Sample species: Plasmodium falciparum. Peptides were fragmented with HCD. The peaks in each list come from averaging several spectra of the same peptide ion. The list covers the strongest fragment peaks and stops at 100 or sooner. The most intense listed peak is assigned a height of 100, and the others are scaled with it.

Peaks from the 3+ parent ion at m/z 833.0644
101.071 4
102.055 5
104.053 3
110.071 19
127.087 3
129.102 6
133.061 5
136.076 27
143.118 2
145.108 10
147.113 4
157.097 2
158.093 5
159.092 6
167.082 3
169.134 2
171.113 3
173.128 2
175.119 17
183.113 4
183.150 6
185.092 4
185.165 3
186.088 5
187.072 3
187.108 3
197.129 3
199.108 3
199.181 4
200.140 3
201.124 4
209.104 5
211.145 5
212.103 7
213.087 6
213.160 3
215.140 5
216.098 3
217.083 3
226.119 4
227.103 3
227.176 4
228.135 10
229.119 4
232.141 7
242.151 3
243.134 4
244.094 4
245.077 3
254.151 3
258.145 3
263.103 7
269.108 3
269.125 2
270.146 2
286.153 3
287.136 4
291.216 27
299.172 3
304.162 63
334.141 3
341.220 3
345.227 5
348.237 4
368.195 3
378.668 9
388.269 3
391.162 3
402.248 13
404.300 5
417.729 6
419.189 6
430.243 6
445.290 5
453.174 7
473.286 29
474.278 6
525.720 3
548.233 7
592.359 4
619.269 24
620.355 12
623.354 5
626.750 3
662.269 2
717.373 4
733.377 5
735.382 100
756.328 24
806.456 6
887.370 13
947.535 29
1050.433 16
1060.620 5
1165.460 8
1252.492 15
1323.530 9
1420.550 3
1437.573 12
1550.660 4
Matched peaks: y1+ (175.119), y2+ (304.162), y3+ (419.189), y4+ (548.233), y5+ (619.269), y6+ (756.328), y6++ (378.668), y7+ (887.370), y8+ (1050.433), y8++ (525.720), y9+ (1165.460), y10+ (1252.492), y10++ (626.750), y11+ (1323.530), y11++ (662.269), y12+ (1437.573), y13+ (1550.660), b1+ (232.141), b2+ (345.227), b3+ (402.248), b4+ (473.286), b5+ (620.355), b6+ (735.382), b8+ (947.535), b9+ (1060.620), y1-NH3+ (158.093), y2-H2O+ (286.153), y2-NH3+ (287.136), y12-NH3+ (1420.550), b6-H2O+ (717.373), a4+ (445.290), a5+ (592.359), int(LG-CO) (143.118), int(LG) (171.113), int(VL-CO) (185.165), int(NA) (186.088), int(LL-CO) (199.181), int(LN-CO) (200.140), int(HA) (209.104), int(VL) (213.160), int(ED-CO) (217.083), int(LL) (227.176), int(LN) (228.135), int(LGA) (242.151), int(ED) (245.077), int(FD) (263.103), int(MH) (269.108), int(LNA) (299.172), int(AFD) (334.141), int(LLN) (341.220), int(GAFD) (391.162), int(HAED) (453.174), immonium E (102.055), immonium M (104.053), immonium H (110.071), immonium Y (136.076), cleaved tag (145.108)
Putative peptide: [iTRAQ4plex]-SLGAFDVLLNASDYMHAEDER
ID confidence: 0.99
Runners-up: none
Mods: an iTRAQ 4-plex tag on the N-terminus
Explained intensity: 75%
Bonds covered: 19 of 20
Residues the ladder does not order: V7-L8